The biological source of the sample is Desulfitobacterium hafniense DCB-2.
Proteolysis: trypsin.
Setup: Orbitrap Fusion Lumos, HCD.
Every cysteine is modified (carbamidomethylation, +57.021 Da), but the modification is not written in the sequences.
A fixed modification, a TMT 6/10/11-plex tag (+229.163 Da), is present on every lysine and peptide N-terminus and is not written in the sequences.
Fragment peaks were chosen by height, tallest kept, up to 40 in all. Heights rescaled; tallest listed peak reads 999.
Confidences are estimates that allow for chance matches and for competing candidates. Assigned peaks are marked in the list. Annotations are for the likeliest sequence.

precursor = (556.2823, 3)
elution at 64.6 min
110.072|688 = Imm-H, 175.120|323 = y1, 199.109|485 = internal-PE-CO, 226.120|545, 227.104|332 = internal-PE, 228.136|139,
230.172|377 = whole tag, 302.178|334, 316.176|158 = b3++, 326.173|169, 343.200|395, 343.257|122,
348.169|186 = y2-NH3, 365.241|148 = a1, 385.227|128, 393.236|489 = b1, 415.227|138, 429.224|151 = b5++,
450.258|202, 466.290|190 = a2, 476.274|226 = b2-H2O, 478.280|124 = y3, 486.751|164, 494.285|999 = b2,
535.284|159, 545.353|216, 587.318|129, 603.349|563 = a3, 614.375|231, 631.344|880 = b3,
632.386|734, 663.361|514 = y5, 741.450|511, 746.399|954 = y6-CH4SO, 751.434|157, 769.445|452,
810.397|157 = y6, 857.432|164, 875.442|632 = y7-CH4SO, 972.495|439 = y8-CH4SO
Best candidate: YTHPEM[+15.9949]GQLW[+3.9949]R, high
Chemical formula: C71[13C]4H112N19[15N]O21S
Calculated mass: 1665.8136 Da
Backbone bonds with an ion: 7 of 10
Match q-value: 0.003